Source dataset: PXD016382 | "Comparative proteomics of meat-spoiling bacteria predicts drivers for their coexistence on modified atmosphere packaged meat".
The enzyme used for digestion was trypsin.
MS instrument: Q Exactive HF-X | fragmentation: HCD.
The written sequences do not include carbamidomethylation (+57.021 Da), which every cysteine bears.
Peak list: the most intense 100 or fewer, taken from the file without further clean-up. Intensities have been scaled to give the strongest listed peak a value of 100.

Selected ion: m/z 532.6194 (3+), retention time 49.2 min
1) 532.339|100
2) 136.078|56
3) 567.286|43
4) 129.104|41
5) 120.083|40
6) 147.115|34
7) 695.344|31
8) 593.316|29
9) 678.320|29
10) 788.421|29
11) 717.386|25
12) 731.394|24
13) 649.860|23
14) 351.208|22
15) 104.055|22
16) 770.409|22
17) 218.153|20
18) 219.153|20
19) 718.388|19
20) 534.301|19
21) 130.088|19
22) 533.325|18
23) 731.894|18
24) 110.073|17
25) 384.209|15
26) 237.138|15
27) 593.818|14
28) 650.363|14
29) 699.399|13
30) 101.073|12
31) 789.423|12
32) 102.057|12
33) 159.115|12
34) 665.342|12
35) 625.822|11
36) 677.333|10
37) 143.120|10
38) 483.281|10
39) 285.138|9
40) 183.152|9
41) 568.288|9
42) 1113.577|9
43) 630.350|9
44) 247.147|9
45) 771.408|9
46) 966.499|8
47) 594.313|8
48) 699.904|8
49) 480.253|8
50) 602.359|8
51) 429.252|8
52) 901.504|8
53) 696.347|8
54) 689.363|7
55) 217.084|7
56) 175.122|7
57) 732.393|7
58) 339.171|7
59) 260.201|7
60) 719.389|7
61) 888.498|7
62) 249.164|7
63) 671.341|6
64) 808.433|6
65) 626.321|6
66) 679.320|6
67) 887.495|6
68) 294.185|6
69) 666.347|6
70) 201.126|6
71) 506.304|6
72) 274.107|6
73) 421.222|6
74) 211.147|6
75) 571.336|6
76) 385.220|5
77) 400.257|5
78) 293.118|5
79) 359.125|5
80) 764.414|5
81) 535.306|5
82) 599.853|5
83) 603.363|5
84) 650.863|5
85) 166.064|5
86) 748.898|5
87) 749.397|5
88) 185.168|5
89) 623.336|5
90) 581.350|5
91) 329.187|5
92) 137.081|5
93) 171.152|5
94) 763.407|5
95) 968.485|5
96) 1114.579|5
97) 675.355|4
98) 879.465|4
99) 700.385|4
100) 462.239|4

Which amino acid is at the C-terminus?
K, that is, lysine.

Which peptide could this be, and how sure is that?
VFVHFSAIQSEGFK
Posterior probability: 99%

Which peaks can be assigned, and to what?
Imm-Q at 101.07, Imm-E at 102.06, Imm-H at 110.07, Imm-F at 120.08, y1-H2O at 129.10, y1-NH3 at 130.09, y1 at 147.12, SE internal at 217.08, a2 at 219.15, VH internal at 237.14, b2 at 247.15, SEG internal at 274.11, HF internal at 285.14, y2 at 294.19, IQS internal at 329.19, y6-H2O^2 at 339.17, y3 at 351.21, FVH internal at 384.21, y4-H2O at 462.24, y4 at 480.25, b4 at 483.28, y5 at 567.29, y5 13C at 568.29, y11^2 at 625.82, y11^2 13C at 626.32, b5 at 630.35, y12^2 at 675.36, y6-H2O at 677.33, y6-NH3 at 678.32, y6-NH3 13C at 679.32, y6 at 695.34, y6 13C at 696.35, b6 at 717.39, b6 13C at 718.39, b6 13C2 at 719.39, y13^2 at 748.90, y13^2 13C at 749.40, b7-H2O at 770.41, b7-H2O 13C at 771.41, b7 at 788.42, b7 13C at 789.42, y7 at 808.43, y8 at 879.47, b8 at 901.50, y9 at 966.50, y10 at 1113.58, y10 13C at 1114.58

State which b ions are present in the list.
b2, b4, b5, b6, b7 and b8.

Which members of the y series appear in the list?
y1, y2, y3, y4, y5, y6, y7, y8, y9, y10, y11, y12 and y13.

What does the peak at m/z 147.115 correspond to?
The peak at m/z 147.115 comes from y1, that is, the last residue (K), charge 1+.